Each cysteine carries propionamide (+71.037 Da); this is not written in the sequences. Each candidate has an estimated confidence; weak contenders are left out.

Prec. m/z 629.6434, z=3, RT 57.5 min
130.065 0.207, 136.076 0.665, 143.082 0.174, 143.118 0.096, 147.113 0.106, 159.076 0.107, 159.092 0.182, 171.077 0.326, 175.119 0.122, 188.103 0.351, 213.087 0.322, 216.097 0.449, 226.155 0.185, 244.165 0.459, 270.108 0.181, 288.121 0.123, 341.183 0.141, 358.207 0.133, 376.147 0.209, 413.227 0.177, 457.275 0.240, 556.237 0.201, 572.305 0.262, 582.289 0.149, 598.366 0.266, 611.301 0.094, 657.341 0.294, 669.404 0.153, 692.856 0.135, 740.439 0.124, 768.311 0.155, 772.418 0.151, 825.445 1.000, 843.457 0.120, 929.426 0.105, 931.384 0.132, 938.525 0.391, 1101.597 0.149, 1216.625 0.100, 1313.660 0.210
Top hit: not identified
Neutral mass: 1885.908 Da

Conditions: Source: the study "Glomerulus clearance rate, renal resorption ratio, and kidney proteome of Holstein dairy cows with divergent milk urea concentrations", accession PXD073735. The specimen is from Bos taurus. Digest: trypsin. Instrument of acquisition: Q Exactive HF.